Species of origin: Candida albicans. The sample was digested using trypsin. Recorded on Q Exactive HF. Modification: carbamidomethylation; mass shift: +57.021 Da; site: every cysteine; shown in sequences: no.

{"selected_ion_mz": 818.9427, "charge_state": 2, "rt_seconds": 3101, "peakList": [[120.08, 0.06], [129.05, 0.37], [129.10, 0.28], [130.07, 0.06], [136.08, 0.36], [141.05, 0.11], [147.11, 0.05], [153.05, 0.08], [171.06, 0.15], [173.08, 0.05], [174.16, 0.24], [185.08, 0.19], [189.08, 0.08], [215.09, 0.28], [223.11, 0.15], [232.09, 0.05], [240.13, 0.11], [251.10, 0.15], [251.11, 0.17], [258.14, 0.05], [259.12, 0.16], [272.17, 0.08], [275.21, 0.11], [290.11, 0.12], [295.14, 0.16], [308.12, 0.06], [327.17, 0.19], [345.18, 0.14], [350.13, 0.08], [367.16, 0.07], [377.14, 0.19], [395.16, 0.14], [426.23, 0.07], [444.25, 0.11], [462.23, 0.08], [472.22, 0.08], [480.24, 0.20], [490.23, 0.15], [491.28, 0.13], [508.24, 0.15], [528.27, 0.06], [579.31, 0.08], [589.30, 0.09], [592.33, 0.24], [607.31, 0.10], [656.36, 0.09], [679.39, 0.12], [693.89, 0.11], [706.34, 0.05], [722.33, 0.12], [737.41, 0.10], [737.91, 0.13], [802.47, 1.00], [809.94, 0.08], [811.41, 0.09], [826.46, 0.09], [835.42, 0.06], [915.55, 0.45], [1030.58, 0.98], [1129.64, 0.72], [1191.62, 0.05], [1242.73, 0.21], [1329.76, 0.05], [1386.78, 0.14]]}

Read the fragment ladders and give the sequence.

Since the precursor at m/z 818.9427 has charge 2+, its neutral mass is 1635.871 Da.

Stepping through the y ions from the C-terminus, beginning from water plus a proton (19.018):
y1 147.11: +128.09 = K
y2 275.21: +128.10 = K
y4 491.28: +216.07 = a gap that fits D + T, or E + S (order open)
y5 592.33: +101.05 = T
y7 802.47: +210.14 = a gap that fits L/I + P (order open)
y8 915.55: +113.08 = L/I
y9 1030.58: +115.03 = D
y10 1129.64: +99.06 = V
y11 1242.73: +113.09 = L/I
y12 1329.76: +87.03 = S
y13 1386.78: +57.02 = G
Going from the last y ion to the whole peptide (MH+): 250.10 = a gap that fits S + Y (order open)

b ions read from the N-terminal end; the starting point is a proton (1.007):
b2 251.10: +250.09 = a gap that fits S + Y (order open)
b3 308.12: +57.02 = G
b4 395.16: +87.04 = S
b5 508.24: +113.08 = L/I
b6 607.31: +99.07 = V
b7 722.33: +115.02 = D
b8 835.42: +113.09 = L/I

That gives <gap 250.09>GSLVDL<gap 210.14>T<gap 216.07>KK; these steps do not settle the rest. Leu and Ile weigh the same, so both are written L.

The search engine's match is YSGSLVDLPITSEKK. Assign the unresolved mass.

YS weighs 250.095, for the gap of 250.09.
PI weighs 210.137, for the gap of 210.14.
SE weighs 216.075, for the gap of 216.07.
Whole peptide: calculated 1635.872 Da, measured 1635.871.

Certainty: almost certain
Fragment assignments:
- 129.10: y1-H2O
- 136.08: imm Y
- 147.11: y1
- 223.11: a2
- 232.09: int. SGS
- 240.13: int. EK-H2O
- 251.10: b2
- 258.14: int. EK
- 275.21: y2
- 290.11: b3-H2O
- 308.12: b3
- 327.17: int. SEK-H2O
- 345.18: int. SEK
- 367.16: a4
- 377.14: b4-H2O
- 395.16: b4
- 480.24: a5
- 490.23: b5-H2O
- 491.28: y4
- 508.24: b5
- 528.27: int. PITSE
- 579.31: a6
- 589.30: b6-H2O
- 592.33: y5
- 607.31: b6
- 656.36: int. PITSEK
- 693.89: y13 2+
- 722.33: b7
- 737.41: y14 2+
- 737.91: y14 2+ 13C
- 802.47: y7
- 809.94: precursor-H2O 2+
- 835.42: b8
- 915.55: y8
- 1030.58: y9
- 1129.64: y10
- 1242.73: y11
- 1329.76: y12
- 1386.78: y13